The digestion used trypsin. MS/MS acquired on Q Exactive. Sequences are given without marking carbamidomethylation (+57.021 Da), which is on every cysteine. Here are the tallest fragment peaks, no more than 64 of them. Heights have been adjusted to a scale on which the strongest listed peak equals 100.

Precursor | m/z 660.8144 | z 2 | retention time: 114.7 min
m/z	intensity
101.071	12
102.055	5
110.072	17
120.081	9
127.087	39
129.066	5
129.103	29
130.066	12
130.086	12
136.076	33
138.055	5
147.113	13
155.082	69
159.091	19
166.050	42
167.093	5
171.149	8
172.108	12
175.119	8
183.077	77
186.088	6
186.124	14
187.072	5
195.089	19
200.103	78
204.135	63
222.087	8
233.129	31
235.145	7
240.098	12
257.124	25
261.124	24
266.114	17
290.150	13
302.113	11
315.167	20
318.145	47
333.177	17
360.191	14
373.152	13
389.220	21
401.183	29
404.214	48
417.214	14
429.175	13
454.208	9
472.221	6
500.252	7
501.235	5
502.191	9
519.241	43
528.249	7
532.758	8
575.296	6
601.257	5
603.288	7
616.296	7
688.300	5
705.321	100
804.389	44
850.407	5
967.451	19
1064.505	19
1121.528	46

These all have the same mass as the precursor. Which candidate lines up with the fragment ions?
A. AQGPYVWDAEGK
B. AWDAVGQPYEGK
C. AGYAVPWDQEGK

A, AQGPYVWDAEGK. Matched b and y ions stand at 13 for A, 4 for B and 4 for C.

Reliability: almost certain
Labelled peaks: 147.113 (y1), 204.135 (y2), 333.177 (y3), 404.214 (y4), 519.241 (y5), 705.321 (y6), 804.389 (y7), 967.451 (y8), 1064.505 (y9), 532.758 (y9++), 1121.528 (y10), 200.103 (b2), 257.124 (b3), 129.103 (y1-H2O), 130.086 (y1-NH3), 186.124 (y2-H2O), 315.167 (y3-H2O), 501.235 (y5-H2O), 688.300 (y6-NH3), 616.296 (y11-H2O++), 183.077 (b2-NH3), 240.098 (b3-NH3), 172.108 (a2), 127.087 (int(GP-CO)), 155.082 (int(GP)), 186.088 (int(QG)), 187.072 (int(DA)), 233.129 (int(PY-CO)), 261.124 (int(PY)), 302.113 (int(WD)), 318.145 (int(GPY)), 360.191 (int(PYV)), 373.152 (int(WDA)), 401.183 (int(VWD)), 417.214 (int(GPYV)), 472.221 (int(VWDA)), 502.191 (int(WDAE)), 101.071 (immonium Q), 102.055 (immonium E), 136.076 (immonium Y), 159.091 (immonium W)